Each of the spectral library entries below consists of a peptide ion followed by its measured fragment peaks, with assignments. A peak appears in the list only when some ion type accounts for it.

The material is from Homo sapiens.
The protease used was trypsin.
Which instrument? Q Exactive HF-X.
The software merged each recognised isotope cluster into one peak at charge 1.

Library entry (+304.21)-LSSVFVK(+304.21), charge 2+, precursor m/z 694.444
120.081 11 immonium F
305.214 34 tag ion
390.304 19 a1
418.299 38 b1
451.321 71 y1
505.332 15 b2
550.390 19 y2
574.353 9 b3-H2O
592.364 21 b3
663.437 9 a4
673.423 9 b4-H2O
691.433 28 b4
697.459 28 y3
796.527 6 y4
838.501 34 b5
883.559 6 y5
937.571 20 b6
970.592 14 y6
1387.888 100 p
Conf.: 99%

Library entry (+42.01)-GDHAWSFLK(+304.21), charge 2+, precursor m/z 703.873
110.072 66 immonium H
181.108 3 internal HA-CO
209.103 8 internal HA
225.098 6 internal DH-CO
253.093 3 internal DH
305.214 5 tag ion
324.130 45 a3
334.115 8 b3-H2O
345.156 2 internal AWS
352.125 100 b3
395.167 12 a4
405.152 5 b4-H2O
423.162 57 b4
451.320 28 y1
564.405 15 y2
581.247 4 a5
609.242 7 b5
678.263 7 b6-H2O
696.274 5 b6
711.473 10 y3
798.506 18 y4
825.332 4 b7-H2O
984.585 10 y5
1055.621 4 y6
Conf.: 99%

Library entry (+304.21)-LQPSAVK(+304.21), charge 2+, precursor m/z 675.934
305.214 60 tag ion
390.304 39 a1
418.299 100 b1
451.321 81 y1
518.364 11 a2
546.359 63 b2
550.390 20 y2
621.428 10 y3
690.448 8 y4-H2O
708.460 8 y4
801.481 13 b5
805.512 64 y5
900.549 13 b6
916.545 13 y6-NH3
1350.864 36 p
Conf.: 99%

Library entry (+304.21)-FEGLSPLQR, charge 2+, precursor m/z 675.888
112.087 7 immonium R-NH3
158.093 9 y1-NH3
175.119 65 y1
286.151 18 y2-NH3
305.214 33 tag ion
339.203 14 internal PLQ
424.288 8 a1
452.283 20 b1
496.288 27 y4-NH3
513.315 22 y4
581.328 14 b2
583.319 8 y5-NH3
600.348 9 y5
638.349 16 b3
723.439 8 a4
751.433 20 b4
770.453 55 y7
820.454 16 b5-H2O
838.465 28 b5
899.497 17 y8
1350.772 100 p
Conf.: 99%

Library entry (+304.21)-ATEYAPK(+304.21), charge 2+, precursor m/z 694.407
305.214 24 tag ion
348.257 15 a1
376.252 42 b1
451.321 25 y1
477.300 9 b2
548.374 100 y2
578.351 6 a3
606.343 34 b3
619.411 19 y3
741.412 13 a4
769.407 45 b4
782.474 6 y4
812.449 5 a5
840.444 42 b5
1387.809 16 p
Conf.: 99%

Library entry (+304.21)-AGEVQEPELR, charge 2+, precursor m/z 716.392
158.093 9 y1-NH3
175.119 47 y1
271.177 10 y2-NH3
288.203 63 y2
305.215 11 tag ion
340.187 6 internal PEL
348.257 8 a1
376.252 16 b1
433.274 9 b2
497.273 22 y4-NH3
514.300 73 y4
562.317 24 b3
661.386 17 b4
771.399 6 y6
789.445 15 b5
870.470 24 y7
890.491 5 a6
918.488 24 b6
1056.533 17 y9
1144.583 6 b8
1431.779 100 p
Conf.: 99%